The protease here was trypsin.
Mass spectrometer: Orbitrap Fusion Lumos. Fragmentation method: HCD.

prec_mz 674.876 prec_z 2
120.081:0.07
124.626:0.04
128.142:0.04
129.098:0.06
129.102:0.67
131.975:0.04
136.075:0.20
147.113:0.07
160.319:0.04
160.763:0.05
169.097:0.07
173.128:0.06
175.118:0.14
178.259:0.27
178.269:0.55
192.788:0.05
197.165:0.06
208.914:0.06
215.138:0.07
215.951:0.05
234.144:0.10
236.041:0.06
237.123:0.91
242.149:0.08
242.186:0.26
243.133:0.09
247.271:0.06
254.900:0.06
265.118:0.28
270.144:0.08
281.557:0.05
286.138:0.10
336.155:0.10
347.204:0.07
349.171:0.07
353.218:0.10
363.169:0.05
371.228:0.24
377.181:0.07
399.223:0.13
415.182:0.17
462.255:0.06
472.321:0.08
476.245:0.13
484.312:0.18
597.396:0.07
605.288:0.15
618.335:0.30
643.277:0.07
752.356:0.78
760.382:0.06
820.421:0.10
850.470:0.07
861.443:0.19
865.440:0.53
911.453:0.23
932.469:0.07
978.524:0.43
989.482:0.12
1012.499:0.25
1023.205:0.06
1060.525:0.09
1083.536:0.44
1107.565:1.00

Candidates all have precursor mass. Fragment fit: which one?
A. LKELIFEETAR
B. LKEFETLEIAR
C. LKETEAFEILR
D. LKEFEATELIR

The answer is LKELIFEETAR, option A. Series b and y, matched ions: 13 for A, 6 for B, 6 for C and 6 for D.

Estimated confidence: 99%
Assignments:
imm. F	120.081
y1	175.118
b2	242.186
y3	347.204
b3-H2O	353.218
b3	371.228
y4	476.245
b4	484.312
b5	597.396
y5	605.288
y10²⁺	618.335
y6	752.356
y7	865.440
y8	978.524
y9	1107.565